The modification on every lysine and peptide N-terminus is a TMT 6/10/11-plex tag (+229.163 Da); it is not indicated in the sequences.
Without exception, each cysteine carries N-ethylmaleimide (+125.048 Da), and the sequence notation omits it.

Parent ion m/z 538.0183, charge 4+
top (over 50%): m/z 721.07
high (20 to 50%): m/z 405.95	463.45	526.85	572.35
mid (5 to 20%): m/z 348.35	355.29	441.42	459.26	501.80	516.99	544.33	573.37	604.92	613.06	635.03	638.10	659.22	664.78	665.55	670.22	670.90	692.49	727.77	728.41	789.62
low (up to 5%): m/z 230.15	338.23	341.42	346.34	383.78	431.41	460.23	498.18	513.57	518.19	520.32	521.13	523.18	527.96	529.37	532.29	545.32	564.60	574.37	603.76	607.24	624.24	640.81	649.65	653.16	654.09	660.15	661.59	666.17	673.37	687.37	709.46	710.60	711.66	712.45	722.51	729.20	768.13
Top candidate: TAGIHGDCDDDKYR
Confidence: 0.99
Modifications: only the fixed ones
Molecular formula: C85[13C]8H143N23[15N]2O31S
Theoretical neutral mass: 2148.0312 Da
Matched intensity: 74%
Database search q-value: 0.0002
Measured neutral mass: 2148.044 Da
Stretches of unproven order: T1-G3, C8-D9, Y13-R14
Fragment ions: 338.23 is y2; 348.35 is y3²⁺; 355.29 is b5²⁺; 383.78 is b6²⁺; 405.95 is y4²⁺; 459.26 is b3; 460.23 is b3 iso1; 463.45 is y5²⁺; 526.85 is y10³⁺; 572.35 is b4; 573.37 is b4 iso1; 604.92 is b12³⁺; 613.06 is b9²⁺; 635.03 is y7²⁺; 670.22 is b10²⁺; 692.49 is y8²⁺; 721.07 is y9²⁺; 727.77 is b11²⁺; 789.62 is y10²⁺

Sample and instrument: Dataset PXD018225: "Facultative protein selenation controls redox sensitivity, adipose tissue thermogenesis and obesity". Organism: Mus musculus. The protein sample was treated with trypsin for digestion. Mass spectrometer LTQ Orbitrap Velos, fragmentation CID. Fragments were measured at unit resolution, so match them within 0.5 m/z.